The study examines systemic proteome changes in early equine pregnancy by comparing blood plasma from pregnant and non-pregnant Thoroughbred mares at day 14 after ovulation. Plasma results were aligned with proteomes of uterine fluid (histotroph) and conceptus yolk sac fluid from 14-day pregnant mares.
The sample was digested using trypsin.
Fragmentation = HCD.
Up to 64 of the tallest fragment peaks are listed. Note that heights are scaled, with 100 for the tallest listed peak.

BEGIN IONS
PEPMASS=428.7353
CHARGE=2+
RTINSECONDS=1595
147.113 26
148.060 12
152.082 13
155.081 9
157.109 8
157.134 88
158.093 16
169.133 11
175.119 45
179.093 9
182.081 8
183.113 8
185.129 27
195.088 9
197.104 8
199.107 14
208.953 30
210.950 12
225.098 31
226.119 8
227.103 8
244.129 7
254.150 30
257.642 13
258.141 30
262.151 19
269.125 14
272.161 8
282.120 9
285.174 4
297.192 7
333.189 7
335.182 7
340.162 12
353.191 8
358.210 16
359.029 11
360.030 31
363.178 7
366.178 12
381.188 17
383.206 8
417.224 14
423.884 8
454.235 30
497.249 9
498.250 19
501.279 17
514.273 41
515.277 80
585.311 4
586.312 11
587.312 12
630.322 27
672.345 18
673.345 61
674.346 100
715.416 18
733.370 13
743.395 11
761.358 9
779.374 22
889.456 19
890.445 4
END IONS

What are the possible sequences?
ALSAPGNAR
Estimated confidence: 99%

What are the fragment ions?
| m/z | ion |
|---|---|
| 175.12 | y1 |
| 417.22 | y4 |
| 514.27 | y5 |
| 257.64 | y5++ |
| 585.31 | y6 |
| 672.35 | y7 |
| 185.13 | b2 |
| 272.16 | b3 |
| 157.11 | y1-H2O |
| 158.09 | y1-NH3 |
| 497.25 | y5-NH3 |
| 254.15 | b3-H2O |
| 157.13 | a2 |
| 226.12 | APG internal |
| 269.13 | PGN internal |
| 340.16 | APGN internal |

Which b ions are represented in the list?
b2 and b3.